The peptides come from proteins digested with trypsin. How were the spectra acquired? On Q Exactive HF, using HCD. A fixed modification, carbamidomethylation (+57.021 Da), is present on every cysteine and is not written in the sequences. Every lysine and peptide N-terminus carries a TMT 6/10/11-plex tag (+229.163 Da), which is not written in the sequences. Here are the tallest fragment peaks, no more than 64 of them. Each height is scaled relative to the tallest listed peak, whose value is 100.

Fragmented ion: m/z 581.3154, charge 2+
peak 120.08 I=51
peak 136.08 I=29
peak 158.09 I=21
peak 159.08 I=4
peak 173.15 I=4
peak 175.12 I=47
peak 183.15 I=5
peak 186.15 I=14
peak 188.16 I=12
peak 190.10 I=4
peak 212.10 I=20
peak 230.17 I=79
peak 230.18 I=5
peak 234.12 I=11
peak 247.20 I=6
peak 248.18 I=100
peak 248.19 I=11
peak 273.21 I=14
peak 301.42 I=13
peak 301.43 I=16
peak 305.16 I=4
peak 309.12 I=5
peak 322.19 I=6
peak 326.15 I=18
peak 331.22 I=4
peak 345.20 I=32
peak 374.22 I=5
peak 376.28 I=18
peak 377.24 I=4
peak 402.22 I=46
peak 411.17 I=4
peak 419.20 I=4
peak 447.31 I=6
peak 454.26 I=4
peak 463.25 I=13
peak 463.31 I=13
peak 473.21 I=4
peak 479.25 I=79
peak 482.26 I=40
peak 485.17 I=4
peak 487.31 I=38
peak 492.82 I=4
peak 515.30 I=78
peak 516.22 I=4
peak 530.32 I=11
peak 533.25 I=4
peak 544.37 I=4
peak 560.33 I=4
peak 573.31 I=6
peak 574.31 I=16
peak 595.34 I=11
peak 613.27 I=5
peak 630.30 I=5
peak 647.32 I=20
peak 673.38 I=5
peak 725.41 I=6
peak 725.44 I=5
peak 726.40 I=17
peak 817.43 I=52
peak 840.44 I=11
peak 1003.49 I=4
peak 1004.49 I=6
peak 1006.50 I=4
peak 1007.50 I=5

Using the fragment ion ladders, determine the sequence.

Precursor (2+) at m/z 581.3154: neutral mass 1160.616 Da.

Start at 19.018 (water plus a proton) and follow the y series from the C-terminus:
y1 175.12: +156.10 = R
y2 322.19: +147.07 = F
y ion 647.32: +325.13 = an unresolved gap
y ion 817.43: +170.11 = maybe A + V, or G + L/I; order not shown
The gap from the last y ion to the whole peptide (MH+) is 344.19, which corresponds to D with the terminal +229.16

The b series goes from the N-terminus, and its starting value is a proton (1.007):
b1 345.20: +344.19 = D with the terminal +229.16
b2 402.22: +57.02 = G
b3 515.30: +113.08 = L/I
b5 726.40: +211.10 = maybe N + P; order not shown
b6 840.44: +114.04 = N
The whole peptide (MH+ - H2O) lies 303.17 above the last b ion, matching maybe F + R; order not shown

Together the steps give DGL(211.10 Da)NFR, with each open stretch written as its mass. L stands for leucine or isoleucine, which have the same mass.

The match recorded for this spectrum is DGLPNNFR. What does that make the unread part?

The gap of 211.10 is PN, calculated 211.096.
Peptide mass: 1160.614 Da (calculated).

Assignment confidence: 99%
Peak assignments: 230.17 (cleaved tag); 515.30 (b3); 817.43 (y7); 120.08 (F immonium); 175.12 (y1); 402.22 (b2); 487.31 (a3); 345.20 (b1); 158.09 (y1-NH3); 647.32 (y5); 326.15 (PNN internal); 726.40 (b5); 840.44 (b6); 322.19 (y2); 374.22 (a2); 630.30 (y5-NH3); 419.20 (y3-NH3); 473.21 (PNNF internal); 533.25 (y4-NH3); 305.16 (y2-NH3)